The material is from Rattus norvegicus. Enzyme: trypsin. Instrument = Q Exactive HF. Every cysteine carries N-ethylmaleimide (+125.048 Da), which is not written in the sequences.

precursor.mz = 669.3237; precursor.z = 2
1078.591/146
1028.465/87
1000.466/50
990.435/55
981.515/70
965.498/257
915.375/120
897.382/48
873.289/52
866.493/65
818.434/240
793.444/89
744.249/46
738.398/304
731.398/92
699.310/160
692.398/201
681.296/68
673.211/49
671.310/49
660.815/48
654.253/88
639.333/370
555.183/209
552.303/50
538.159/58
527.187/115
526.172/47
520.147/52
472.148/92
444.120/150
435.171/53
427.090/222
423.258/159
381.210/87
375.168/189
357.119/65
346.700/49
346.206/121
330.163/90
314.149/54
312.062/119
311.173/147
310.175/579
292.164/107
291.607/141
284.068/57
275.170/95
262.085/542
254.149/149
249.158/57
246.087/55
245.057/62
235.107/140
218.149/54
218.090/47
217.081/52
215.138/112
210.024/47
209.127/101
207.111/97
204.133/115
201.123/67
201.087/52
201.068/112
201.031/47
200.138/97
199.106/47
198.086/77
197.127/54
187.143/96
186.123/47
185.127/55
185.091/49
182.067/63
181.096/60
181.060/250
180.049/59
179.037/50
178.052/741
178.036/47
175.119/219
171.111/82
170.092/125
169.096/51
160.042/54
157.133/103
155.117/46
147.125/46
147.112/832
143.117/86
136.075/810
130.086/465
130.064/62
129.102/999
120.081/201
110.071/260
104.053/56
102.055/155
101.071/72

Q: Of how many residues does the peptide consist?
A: The peptide is 10 residues long.

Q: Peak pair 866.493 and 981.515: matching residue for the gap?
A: The gap is 115.022, which matches aspartate (D), residue mass 115.027.

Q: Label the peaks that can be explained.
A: 101.071 -> imm Q | 102.055 -> imm E | 129.102 -> y1-H2O | 130.086 -> y1-NH3 | 136.075 -> imm Y | 147.112 -> y1 | 201.068 -> a1 | 292.164 -> y2-H2O | 310.175 -> y2 | 330.163 -> int(SEL) | 357.119 -> b2 | 423.258 -> y3 | 472.148 -> b3 | 552.303 -> y4 | 639.333 -> y5 | 660.815 -> precursor-NH3++ | 681.296 -> b5-H2O | 699.310 -> b5 | 738.398 -> y6 | 866.493 -> y7 | 897.382 -> b7-H2O | 915.375 -> b7 | 981.515 -> y8 | 1000.466 -> a8 | 1028.465 -> b8

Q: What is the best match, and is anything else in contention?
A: CQDKVSELYK - 99%

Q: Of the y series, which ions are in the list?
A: y1, y2, y3, y4, y5, y6, y7 and y8.

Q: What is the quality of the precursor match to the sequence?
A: The calculated value is m/z 669.3239, and the resulting error is -0.3 ppm.